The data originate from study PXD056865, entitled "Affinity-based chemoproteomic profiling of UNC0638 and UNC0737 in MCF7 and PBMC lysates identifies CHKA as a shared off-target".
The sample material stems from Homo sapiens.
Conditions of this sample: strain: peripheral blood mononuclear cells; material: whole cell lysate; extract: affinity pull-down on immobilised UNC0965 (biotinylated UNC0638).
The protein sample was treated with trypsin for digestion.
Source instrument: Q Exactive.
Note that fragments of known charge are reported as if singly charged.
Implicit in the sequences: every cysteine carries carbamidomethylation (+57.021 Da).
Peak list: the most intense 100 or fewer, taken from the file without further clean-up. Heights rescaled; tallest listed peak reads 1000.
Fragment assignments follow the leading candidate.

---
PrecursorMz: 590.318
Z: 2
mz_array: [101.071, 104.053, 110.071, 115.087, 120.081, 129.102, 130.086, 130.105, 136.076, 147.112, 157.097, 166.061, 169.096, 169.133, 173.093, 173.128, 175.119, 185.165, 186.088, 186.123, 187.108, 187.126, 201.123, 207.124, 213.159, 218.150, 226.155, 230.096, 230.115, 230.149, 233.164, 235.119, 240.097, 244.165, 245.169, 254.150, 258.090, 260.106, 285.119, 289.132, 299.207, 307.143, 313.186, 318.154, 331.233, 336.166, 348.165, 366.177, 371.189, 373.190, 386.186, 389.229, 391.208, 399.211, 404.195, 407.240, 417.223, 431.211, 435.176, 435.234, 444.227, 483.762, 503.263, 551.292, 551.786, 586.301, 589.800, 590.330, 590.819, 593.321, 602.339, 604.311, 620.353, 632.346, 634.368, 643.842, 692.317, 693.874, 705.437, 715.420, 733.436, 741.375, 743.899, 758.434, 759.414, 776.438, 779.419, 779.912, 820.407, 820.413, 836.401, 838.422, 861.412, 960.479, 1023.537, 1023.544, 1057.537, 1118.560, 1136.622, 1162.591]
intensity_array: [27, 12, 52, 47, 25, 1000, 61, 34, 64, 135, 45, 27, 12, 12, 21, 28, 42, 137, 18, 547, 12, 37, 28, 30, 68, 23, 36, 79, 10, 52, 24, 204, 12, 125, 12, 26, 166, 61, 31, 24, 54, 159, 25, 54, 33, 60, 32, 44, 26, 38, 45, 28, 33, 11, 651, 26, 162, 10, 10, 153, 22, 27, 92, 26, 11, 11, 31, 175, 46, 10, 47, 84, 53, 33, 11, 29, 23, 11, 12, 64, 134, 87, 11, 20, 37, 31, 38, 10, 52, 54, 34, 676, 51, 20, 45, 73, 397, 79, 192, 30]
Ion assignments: y1 at 147.112, y2 at 307.143, y3 at 404.195, y4 at 503.263, y5 at 604.311, y6 at 741.375, y6++ at 371.189, y7 at 838.422, y8++ at 483.762, y9 at 1023.544, b1 at 157.097, b7 at 776.438, y1-NH3 at 130.086, y2-H2O at 289.132, y3-H2O at 386.186, y5-H2O at 586.301, y7-H2O at 820.413, b7-H2O at 758.434, b7-NH3 at 759.414, a1 at 129.102, a2 at 186.123, internal TV-CO at 173.128, internal TV at 201.123, internal PH-CO at 207.124, internal KP at 226.155, internal PC-CO at 230.096, internal PH at 235.119, internal PC at 258.090, internal PHT-H2O at 318.154, internal PHT at 336.166, internal PHTV at 435.234, internal PHTVPC at 692.317, imm. H at 110.071, a1 iso1 at 130.105, a2 iso1 at 187.126
Sequences that fit: {"[+43.0058]-IGKPHTVPCK": 0.85}
PTMs: carbamylation on the N-terminus | Monoisotopic mass: 1178.6230 Da | Explained intensity: 61% | Cleavages seen: 9 of 9 | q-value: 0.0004 | Source protein: Small ribosomal subunit protein uS5 (RPS2, P15880) | Protein positions: 174-183 | Species: Homo sapiens | Measured neutral mass: 1178.621 Da